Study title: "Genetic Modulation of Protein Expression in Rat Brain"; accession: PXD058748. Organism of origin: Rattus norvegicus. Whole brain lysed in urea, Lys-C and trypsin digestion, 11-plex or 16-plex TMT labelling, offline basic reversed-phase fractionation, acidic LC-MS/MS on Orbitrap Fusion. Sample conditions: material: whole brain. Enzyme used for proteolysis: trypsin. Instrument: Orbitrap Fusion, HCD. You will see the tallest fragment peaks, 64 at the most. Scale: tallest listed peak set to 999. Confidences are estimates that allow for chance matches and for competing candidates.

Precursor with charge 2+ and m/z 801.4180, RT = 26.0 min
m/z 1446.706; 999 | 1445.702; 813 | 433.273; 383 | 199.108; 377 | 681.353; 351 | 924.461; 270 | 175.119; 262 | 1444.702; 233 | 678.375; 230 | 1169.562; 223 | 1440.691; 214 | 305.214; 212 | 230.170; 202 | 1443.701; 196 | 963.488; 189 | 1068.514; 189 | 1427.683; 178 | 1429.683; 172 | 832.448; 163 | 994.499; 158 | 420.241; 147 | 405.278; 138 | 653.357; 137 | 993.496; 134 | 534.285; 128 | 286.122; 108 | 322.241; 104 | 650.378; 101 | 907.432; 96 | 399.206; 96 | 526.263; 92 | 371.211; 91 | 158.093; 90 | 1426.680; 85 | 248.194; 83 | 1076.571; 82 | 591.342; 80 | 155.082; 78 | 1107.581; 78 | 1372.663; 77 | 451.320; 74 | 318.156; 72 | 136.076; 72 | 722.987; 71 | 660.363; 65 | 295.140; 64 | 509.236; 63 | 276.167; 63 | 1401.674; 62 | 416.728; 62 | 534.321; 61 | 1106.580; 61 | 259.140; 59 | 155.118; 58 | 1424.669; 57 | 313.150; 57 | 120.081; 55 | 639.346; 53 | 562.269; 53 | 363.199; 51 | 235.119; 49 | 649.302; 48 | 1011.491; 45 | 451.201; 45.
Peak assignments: 175.119: y1; 276.167: y2; 363.199: y3; 526.263: y4; 639.346: y5; 924.461: y8; 1011.491: y9; 1068.514: y10; 1169.562: y11; 433.273: b1; 534.321: b2; 591.342: b3; 678.375: b4; 832.448: b6; 963.488: b7; 1076.571: b8; 158.093: y1-NH3; 259.140: y2-NH3; 509.236: y4-NH3; 907.432: y8-NH3; 660.363: b4-H2O; 405.278: a1; 650.378: a4; 286.122: PGM internal; 399.206: PGMI internal; 562.269: PGMIY internal; 649.302: PGMIYS internal; 136.076: Y immonium; 305.214: whole tag
Candidates, best first:
- [+304.2071]-QTGSPGMIYSTR, 0.99
Modifications: a TMTpro tag on the N-terminus | Calculated mass: 1600.8204 Da | Explained intensity: 38% | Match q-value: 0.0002 | From protein: Voltage-gated potassium channel subunit beta-2 (Kcnab2, P62483) | Protein's organism: Rattus norvegicus